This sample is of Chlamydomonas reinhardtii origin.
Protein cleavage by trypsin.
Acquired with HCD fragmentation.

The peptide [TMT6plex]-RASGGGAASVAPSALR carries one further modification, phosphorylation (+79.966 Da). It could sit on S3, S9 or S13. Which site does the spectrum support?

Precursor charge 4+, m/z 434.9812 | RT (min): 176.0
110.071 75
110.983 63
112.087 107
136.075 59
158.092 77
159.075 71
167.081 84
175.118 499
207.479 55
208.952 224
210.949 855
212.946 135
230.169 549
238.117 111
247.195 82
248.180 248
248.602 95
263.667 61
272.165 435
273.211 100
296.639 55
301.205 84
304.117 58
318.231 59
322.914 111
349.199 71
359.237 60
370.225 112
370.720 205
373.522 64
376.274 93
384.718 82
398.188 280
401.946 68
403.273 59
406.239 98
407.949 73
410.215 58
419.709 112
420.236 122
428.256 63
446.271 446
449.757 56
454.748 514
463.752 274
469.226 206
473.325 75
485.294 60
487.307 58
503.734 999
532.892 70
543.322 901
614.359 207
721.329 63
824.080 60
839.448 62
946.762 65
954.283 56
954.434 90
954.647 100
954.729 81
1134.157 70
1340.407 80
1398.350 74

Agreement with b6++ at 398.188 and b8++ at 469.226 is found for S3 but not for S9. A fit to y5++ at 272.165, y4 at 446.271 and y5 at 543.322 is obtained with S3 and not with S13. Site = S3; peptide = [TMT6plex]-RAS[Phospho]GGGAASVAPSALR.

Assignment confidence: firm, 99%
Explained peaks: b9-H2O++ = 503.73, y5 = 543.32, whole tag = 230.17, y1 = 175.12, y4 = 446.27, y5++ = 272.17, b6++ = 398.19, b9-H3PO4++ = 463.75, y6 = 614.36, b8++ = 469.23, b8-H3PO4++ = 420.24, R-NH3 immonium = 112.09, b7-H3PO4++ = 384.72, y1-NH3 = 158.09, int(AS) = 159.08, b6-H3PO4++ = 349.20, y4-H2O = 428.26, b3-H3PO4++ = 263.67, y3 = 359.24